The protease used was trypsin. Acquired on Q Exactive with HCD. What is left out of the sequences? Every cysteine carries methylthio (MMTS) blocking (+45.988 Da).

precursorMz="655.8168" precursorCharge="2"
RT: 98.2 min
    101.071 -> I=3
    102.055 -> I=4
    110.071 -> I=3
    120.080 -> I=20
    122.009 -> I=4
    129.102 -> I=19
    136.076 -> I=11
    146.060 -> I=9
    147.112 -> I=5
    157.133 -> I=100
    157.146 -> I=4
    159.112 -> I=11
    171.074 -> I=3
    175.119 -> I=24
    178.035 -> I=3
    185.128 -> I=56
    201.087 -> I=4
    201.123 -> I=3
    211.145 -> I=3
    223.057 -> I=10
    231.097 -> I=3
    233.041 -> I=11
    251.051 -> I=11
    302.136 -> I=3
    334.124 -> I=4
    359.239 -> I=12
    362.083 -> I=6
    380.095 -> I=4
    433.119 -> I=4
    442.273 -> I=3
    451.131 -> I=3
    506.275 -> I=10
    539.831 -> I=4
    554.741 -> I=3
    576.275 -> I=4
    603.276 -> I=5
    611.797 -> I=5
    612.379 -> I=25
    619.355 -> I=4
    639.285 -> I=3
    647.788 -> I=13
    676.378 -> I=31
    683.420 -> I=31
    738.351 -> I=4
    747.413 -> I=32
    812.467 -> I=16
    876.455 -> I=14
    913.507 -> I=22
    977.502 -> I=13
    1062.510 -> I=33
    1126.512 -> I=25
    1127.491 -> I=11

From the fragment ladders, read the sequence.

Neutral precursor mass: 1309.619 Da, from m/z 655.8168 at charge 2+.

The y ions, taken from the C-terminus, build up from water plus a proton (19.018):
y1 175.119: +156.101 = R
y3 359.239: +184.120 = a gap that may be A + L/I (this step gives no order)
y4 506.275: +147.036 = M(+15.99)
y5 619.355: +113.080 = L/I
y6 676.378: +57.023 = G
y7 747.413: +71.035 = A
y8 876.455: +129.042 = E
y9 977.502: +101.047 = T
y10 1126.512: +149.010 = C(+45.99)
The last y ion falls 184.11 short of MH+, which corresponds to a gap that may be A + L/I (this step gives no order)

Here is the b series, read from the N-terminus and starting from a proton (1.007):
b2 185.128: +184.121 = a gap that may be A + L/I (this step gives no order)
b3 334.124: +148.996 = C(+45.99)

These steps get as far as [184.121]CTEAGLM(ox)[184.120]R, leaving the gaps open. Any L could be I.

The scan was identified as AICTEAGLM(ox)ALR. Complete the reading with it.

AI accounts for the 184.121 gap (calc. 184.121).
AL accounts for the 184.120 gap (calc. 184.121).
Peptide mass: 1309.619 Da (calculated).

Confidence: 0.99
What each peak is: 102.06 [imm. E]; 157.13 [a2]; 175.12 [y1]; 185.13 [b2]; 201.09 [internal EA]; 223.06 [internal CT-CO]; 231.10 [internal TE]; 233.04 [internal CT-H2O]; 251.05 [internal CT]; 334.12 [b3]; 359.24 [y3]; 362.08 [internal CTE-H2O]; 380.10 [internal CTE]; 442.27 [y4-CH4SO]; 451.13 [internal CTEA]; 506.28 [y4]; 554.74 [y10-H2O++]; 612.38 [y6-CH4SO]; 619.36 [y5]; 676.38 [y6]; 683.42 [y7-CH4SO]; 747.41 [y7]; 876.46 [y8]; 913.51 [y9-CH4SO]; 977.50 [y9]; 1062.51 [y10-CH4SO]; 1126.51 [y10]